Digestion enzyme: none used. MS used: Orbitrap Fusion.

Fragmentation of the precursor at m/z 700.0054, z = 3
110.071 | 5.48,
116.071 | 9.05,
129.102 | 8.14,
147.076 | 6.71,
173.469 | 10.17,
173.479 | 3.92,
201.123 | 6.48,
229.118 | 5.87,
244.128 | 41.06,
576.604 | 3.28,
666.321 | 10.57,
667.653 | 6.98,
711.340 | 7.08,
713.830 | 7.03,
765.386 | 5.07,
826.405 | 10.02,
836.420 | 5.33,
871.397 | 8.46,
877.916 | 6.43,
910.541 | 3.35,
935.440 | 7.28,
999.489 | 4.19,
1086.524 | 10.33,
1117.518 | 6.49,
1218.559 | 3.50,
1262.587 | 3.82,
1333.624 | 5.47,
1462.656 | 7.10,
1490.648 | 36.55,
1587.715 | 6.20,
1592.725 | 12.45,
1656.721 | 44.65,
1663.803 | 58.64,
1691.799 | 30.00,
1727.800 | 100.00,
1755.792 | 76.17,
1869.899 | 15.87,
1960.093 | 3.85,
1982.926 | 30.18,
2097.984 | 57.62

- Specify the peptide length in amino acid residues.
  Its length is 19 residues.

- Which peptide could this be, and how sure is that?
  VEKGDHVAYSWSEKAGTHP
Match confidence: 99%

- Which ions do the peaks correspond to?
  1727.800 (b16-NH3), 1982.926 (b18), 1869.899 (y17), 666.321 (b6), 1086.524 (b10), 826.405 (y8), 116.071 (y1), 871.397 (y16++), 935.440 (y17++), 201.123 (a2), 229.118 (b2), 110.071 (Imm-H), 1333.624 (y12), 836.420 (b8), 765.386 (b7), 999.489 (b9), 1262.587 (y11)